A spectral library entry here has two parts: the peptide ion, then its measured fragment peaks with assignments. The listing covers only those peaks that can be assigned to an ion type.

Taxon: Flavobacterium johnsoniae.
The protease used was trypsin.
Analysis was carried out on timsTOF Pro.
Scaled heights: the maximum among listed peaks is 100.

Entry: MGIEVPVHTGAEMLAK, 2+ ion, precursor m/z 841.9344
mass=331.239, height=2 [y3]; mass=399.223, height=6 [int(GIEV)]; mass=403.204, height=3 [a4]; mass=413.187, height=1 [b4-18]; mass=431.199, height=11 [b4];
mass=462.267, height=3 [y4]; mass=479.252, height=2 [y9^2]; mass=530.264, height=9 [b5]; mass=568.298, height=1 [y11-18^2]; mass=577.305, height=3 [y11^2];
mass=626.848, height=3 [y12^2]; mass=719.381, height=5 [y7]; mass=747.900, height=2 [y14^2]; mass=776.405, height=2 [y15^2]; mass=820.416, height=5 [y8];
mass=832.920, height=3 [precursor-18^2]; mass=863.447, height=4 [b8]; mass=957.483, height=2 [y9]; mass=1136.592, height=1 [y11-17]; mass=1153.598, height=11 [y11];
mass=1381.710, height=6 [y13]; mass=1465.723, height=1 [b14]; mass=1682.864, height=100 [precursor]
Confidence in the match: 0.99